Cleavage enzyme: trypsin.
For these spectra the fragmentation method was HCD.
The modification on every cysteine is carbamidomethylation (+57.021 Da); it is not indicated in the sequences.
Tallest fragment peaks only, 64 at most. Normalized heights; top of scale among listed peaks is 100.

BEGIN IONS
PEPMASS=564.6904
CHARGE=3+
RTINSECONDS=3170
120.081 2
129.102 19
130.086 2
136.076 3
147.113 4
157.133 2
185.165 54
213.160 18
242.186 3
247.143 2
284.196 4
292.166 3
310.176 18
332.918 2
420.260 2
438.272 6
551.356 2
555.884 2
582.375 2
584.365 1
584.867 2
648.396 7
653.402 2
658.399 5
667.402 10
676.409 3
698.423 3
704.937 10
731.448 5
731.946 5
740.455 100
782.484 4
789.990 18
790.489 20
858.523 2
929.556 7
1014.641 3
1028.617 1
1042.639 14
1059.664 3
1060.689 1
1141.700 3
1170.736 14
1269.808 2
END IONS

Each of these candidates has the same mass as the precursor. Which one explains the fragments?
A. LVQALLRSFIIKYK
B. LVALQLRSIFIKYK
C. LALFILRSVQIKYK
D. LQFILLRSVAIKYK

Option: B; peptide: LVALQLRSIFIKYK.

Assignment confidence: firm, 99%
Assigned peaks: 120.081 (Imm-F), 129.102 (y_1-H2O), 130.086 (y_1-NH3), 136.076 (Imm-Y), 147.113 (y_1), 185.165 (a_2), 213.160 (b_2), 242.186 (internal-IK), 284.196 (b_3), 292.166 (y_2-H2O), 310.176 (y_2), 420.260 (y_3-H2O), 438.272 (y_3), 551.356 (y_4), 584.365 (y_9++), 584.867 (y_9++ 13C), 648.396 (y_10++), 698.423 (y_5), 704.937 (y_11++), 731.448 (y_12-H2O++), 731.946 (y_12-NH3++), 740.455 (y_12++), 789.990 (y_13++), 790.489 (y_13++ 13C), 1141.700 (b_10)